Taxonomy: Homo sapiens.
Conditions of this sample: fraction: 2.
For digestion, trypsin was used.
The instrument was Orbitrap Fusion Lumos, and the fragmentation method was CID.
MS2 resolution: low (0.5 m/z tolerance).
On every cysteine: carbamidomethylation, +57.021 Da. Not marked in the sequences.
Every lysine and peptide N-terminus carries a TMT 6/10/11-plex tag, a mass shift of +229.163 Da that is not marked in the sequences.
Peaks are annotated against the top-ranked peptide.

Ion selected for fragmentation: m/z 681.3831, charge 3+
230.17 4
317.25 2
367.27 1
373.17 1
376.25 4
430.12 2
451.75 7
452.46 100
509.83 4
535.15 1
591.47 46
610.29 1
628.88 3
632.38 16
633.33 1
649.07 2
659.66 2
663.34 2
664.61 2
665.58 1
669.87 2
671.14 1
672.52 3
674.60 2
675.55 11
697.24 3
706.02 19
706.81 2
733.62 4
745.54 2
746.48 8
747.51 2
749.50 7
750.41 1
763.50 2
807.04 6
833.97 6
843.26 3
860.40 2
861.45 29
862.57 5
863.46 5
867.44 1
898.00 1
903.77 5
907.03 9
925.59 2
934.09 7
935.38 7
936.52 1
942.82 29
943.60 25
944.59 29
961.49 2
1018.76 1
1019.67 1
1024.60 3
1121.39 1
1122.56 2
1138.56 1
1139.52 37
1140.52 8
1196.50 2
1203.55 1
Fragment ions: y1 +K = 376.25; y2 +K = 733.62; y4 +GI = 903.77; y4(2+) = 452.46; y6(2+) +YD = 591.47; y8(2+) +ND = 706.02; y9(2+) +D = 763.50; y10(2+) +S = 807.04; b2 +SL = 430.12; b4 +SD = 632.38; b5 +N = 746.48; b6 +D = 861.45; b7 +Y = 1024.60; b8 +D = 1139.52; b9 +G = 1196.50; b11(2+) +IK = 833.97; precursor-H2O(3+) = 675.55; b4 isotope = 633.33; b5 isotope = 747.51; b6 isotope = 862.57; b8 isotope = 1140.52
Possible peptides: {"SLSDNDYDGIKK": "very high"}
Mods: only the fixed ones | Molecular formula: C81[13C]12H151N18[15N]3O29 | Calculated mass: 2041.1300 Da | Error: -1.2 ppm | Matched intensity: 63% | Backbone bonds with an ion: 10 of 11 | Taxon: Homo sapiens | Precursor neutral mass: 2041.127 Da | Residues whose order the peaks leave open: S1-L2